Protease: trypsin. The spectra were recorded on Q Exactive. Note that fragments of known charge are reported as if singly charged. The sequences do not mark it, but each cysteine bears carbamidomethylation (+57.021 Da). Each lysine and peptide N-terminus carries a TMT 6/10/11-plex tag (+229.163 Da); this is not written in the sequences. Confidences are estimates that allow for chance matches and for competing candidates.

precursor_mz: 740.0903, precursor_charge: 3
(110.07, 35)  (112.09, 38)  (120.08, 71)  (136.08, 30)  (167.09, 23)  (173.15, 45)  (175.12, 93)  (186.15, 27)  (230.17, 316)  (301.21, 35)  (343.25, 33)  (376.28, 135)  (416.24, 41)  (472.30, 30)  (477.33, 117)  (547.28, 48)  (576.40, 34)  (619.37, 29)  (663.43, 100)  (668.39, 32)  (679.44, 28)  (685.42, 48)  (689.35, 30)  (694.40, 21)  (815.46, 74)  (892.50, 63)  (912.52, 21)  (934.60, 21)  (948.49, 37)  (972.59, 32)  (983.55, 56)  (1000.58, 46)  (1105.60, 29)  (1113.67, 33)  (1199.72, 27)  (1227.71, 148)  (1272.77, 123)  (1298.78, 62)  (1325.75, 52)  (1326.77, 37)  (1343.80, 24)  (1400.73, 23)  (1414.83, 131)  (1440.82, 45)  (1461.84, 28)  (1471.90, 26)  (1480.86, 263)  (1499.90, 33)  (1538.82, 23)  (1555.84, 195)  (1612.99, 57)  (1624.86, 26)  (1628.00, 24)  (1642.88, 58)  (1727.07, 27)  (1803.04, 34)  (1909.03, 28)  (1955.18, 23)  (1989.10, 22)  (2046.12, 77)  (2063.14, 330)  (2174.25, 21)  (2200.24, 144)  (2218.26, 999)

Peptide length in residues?
Residues: 16.

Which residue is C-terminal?
Lysine, i.e. K.

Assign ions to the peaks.
mz,ion
376.28,y1+
477.33,y2+
576.40,y3+
663.43,y4+
892.50,y6+
1105.60,y8+
1803.04,y14+
416.24,b2+
685.42,b4+
1000.58,b7+
1113.67,b8+
1227.71,b9+
1326.77,b10+
1440.82,b11+
1555.84,b12+
1642.88,b13+
668.39,b4-NH3+
815.46,b5-NH3+
912.52,b6-NH3+
983.55,b7-NH3+
1538.82,b12-NH3+
1624.86,b13-H2O+
972.59,a7+
1199.72,a9+
1298.78,a10+
2218.26,precursor+
112.09,R-NH3 immonium
120.08,F immonium
230.17,cleaved tag

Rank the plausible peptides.
GELRFPAINVNDSVTK
Confidence: 99%

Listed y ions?
y1, y2, y3, y4, y6, y8 and y14.

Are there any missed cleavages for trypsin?
Total missed: 1 (after R4).

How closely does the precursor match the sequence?
Using the theoretical m/z of 740.0914, one obtains an error of -1.5 ppm.

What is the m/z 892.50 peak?
The peak at m/z 892.50 is the ion y6+, which here means the last 6 residues (NDSVTK), charge 1+.